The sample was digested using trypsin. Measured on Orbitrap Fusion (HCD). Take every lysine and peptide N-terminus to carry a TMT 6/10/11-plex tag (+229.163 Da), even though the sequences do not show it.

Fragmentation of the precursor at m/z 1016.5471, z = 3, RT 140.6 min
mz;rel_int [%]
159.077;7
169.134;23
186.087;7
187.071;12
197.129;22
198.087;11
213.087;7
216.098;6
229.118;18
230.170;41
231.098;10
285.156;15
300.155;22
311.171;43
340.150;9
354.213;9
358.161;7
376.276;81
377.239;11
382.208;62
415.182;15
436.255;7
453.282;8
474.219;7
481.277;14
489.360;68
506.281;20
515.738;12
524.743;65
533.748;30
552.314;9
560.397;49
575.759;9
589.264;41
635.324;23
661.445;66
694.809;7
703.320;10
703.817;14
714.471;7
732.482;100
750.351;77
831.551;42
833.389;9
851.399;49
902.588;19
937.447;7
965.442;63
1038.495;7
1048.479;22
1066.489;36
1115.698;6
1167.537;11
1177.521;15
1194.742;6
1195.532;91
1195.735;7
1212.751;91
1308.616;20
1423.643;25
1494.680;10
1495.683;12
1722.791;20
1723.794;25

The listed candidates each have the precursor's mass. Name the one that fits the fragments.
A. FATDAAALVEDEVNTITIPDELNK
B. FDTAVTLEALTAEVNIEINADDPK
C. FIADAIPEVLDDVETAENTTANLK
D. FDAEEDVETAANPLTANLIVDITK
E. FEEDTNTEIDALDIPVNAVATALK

E. In terms of matched b and y ions, the counts are 2 for A, 2 for B, 3 for C, 2 for D and 21 for E.

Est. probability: 99%
Peak identities:
- 732.48: y5
- 1212.75: y10
- 1195.53: b8
- 376.28: y1
- 750.35: b4
- 489.36: y2
- 661.45: y4
- 965.44: b6
- 382.21: int PVNA
- 560.40: y3
- 851.40: b5
- 311.17: int PVN
- 831.55: y6
- 230.17: intact tag
- 1066.49: b7
- 1723.79: b13 13C
- 1423.64: b10
- 169.13: int PV-CO
- 635.32: b3
- 1048.48: b7-H2O
- 197.13: int PV
- 300.16: int IDA
- 506.28: b2
- 1308.62: b9
- 1722.79: b13
- 902.59: y7
- 229.12: int ID
- 415.18: int DALD
- 285.16: int VNA
- 1177.52: b8-H2O
- 481.28: int PVNAV
- 1495.68: b11 13C
- 187.07: int DA
- 1167.54: a8
- 377.24: b1
- 198.09: int TN-H2O
- 1494.68: b11
- 231.10: int TE
- 340.15: int EID-H2O
- 552.31: int PVNAVA
- 833.39: b5-H2O
- 937.45: a6
- 1038.50: a7
- 1195.74: y10-NH3
- 186.09: int NA
- 714.47: y5-H2O
- 159.08: int DA-CO
- 358.16: int EID
- 213.09: int TE-H2O
- 216.10: int TN
- 1194.74: y10-H2O
- 1115.70: y9